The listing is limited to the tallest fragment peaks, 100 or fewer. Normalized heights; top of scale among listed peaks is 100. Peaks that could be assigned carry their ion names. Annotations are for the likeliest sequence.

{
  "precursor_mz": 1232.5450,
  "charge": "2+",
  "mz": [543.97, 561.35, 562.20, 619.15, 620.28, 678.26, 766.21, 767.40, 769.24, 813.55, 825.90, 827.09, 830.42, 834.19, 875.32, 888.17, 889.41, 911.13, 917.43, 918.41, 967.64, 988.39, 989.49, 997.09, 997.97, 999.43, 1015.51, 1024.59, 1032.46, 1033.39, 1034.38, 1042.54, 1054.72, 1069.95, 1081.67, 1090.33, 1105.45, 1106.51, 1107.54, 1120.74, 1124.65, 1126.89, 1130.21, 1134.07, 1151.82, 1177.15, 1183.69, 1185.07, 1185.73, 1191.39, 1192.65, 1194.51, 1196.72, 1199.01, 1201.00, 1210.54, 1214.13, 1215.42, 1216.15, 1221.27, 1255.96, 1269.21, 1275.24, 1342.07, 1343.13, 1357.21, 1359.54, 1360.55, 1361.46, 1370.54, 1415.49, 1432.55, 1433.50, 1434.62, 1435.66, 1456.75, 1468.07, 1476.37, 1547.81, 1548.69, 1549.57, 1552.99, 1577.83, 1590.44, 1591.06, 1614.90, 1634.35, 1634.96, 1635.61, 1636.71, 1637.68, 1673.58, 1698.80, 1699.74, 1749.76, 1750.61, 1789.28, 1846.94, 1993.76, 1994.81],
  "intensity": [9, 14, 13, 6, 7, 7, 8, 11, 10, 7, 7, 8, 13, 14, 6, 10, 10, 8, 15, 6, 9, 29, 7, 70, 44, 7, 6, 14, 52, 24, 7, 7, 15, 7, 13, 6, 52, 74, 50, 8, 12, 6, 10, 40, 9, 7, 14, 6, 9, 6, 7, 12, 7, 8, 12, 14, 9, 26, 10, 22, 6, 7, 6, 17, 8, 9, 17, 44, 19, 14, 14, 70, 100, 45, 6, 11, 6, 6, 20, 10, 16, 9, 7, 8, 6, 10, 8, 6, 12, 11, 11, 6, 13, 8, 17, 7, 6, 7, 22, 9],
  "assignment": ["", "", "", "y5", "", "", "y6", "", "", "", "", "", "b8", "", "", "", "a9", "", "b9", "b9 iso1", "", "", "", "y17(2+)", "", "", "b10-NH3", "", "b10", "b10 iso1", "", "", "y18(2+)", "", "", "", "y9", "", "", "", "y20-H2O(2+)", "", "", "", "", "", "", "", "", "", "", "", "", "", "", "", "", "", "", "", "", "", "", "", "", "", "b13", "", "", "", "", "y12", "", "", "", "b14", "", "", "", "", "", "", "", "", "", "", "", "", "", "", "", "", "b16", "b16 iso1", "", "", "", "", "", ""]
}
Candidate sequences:
  VVSADPFNSDPDDPELM[Oxidation]SEEVR	0.99
Modified residues: oxidation on M17
Molecular formula: C103H158N26O42S
Calculated monoisotopic mass: 2463.0748 Da
Mass error: +0.3 ppm
Explained intensity: 26%
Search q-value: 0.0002
Protein match: Mg-protoporphyrin IX chelatase (KP509_35G036500, A0A8T2QFQ5)
Protein positions: 140-161
Residues whose order the peaks leave open: V1-A4, P6-N8, P11-D13, E15-L16, S18-R22

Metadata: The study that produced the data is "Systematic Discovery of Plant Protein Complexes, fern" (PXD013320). Taxonomy: Ceratopteris richardii. Digestion: trypsin. MS used: Orbitrap Fusion. Low-resolution MS/MS; allow 0.5 m/z on fragment masses.